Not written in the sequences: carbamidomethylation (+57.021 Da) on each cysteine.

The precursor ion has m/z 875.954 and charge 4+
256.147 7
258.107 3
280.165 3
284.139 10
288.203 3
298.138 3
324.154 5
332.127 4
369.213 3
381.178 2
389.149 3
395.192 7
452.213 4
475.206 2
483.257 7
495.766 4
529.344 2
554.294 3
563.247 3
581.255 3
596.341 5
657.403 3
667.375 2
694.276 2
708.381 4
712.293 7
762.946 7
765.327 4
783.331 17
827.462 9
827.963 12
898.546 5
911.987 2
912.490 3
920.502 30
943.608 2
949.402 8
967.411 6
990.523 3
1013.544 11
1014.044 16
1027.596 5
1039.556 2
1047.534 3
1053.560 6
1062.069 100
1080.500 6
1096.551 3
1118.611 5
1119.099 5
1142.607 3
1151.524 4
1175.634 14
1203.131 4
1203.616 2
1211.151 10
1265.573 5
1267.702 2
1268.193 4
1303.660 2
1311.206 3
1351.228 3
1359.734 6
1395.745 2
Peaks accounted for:
| m/z | ion |
|---|---|
| 258.107 | int(EQ) |
| 284.139 | int(PW) |
| 288.203 | y_2 |
| 298.138 | int(PEA) |
| 324.154 | int(PPE) |
| 332.127 | b_3 |
| 369.213 | int(APSL) |
| 381.178 | int(EGPP) |
| 389.149 | b_4 |
| 395.192 | int(PPEA) |
| 483.257 | int(PSLAN) |
| 529.344 | y_4 |
| 596.341 | int(PSLANL) |
| 657.403 | y_5 |
| 694.276 | b_7-H2O |
| 708.381 | y_16^3+ |
| 712.293 | b_7 |
| 762.946 | y_12^2+ |
| 765.327 | b_8-H2O |
| 783.331 | b_8 |
| 827.462 | y_13^2+ |
| 827.963 | y_13^2+ 13C |
| 898.546 | y_7 |
| 911.987 | y_14-NH3^2+ |
| 912.490 | y_14-NH3^2+ 13C |
| 920.502 | y_14^2+ |
| 949.402 | b_10-H2O |
| 967.411 | b_10 |
| 1013.544 | y_15^2+ |
| 1014.044 | y_15^2+ 13C |
| 1027.596 | y_8 |
| 1053.560 | y_16-NH3^2+ |
| 1062.069 | y_16^2+ |
| 1080.500 | b_11 |
| 1118.611 | y_17^2+ |
| 1142.607 | y_9 |
| 1151.524 | b_12 |
| 1175.634 | y_18^2+ |
| 1211.151 | y_19^2+ |
| 1265.573 | b_13 |
| 1267.702 | y_20^2+ |
| 1268.193 | y_20^2+ 13C |
| 1311.206 | y_21^2+ |
| 1351.228 | y_22-NH3^2+ |
| 1359.734 | y_22^2+ |
ID: MAEGPPEAPSLANLPWWELLRDEQLQQLIR
Est. probability: 0.99
Lower-ranked matches: none in contention
Modifications: none
Elemental formula: C158H246N42O46S
Theoretical neutral mass: 3499.7922 Da
Bond coverage: 20 of 29
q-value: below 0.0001

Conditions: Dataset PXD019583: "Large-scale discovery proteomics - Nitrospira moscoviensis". Sample origin: Nitrospira moscoviensis. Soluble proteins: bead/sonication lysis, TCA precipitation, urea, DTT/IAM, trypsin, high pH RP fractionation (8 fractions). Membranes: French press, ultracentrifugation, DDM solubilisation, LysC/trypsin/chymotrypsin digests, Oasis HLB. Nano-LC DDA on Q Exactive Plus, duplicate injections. Experimental condition: run type: fraction series; strain: M-1; genome: NZ_CP011801.1; material: cells; medium: NOB mineral salts medium with nitrite; setting: membrane bioreactor, steady state; extract: soluble protein fraction, high pH reversed-phase fractionated; fraction: high pH fraction 8. The digestion used trypsin.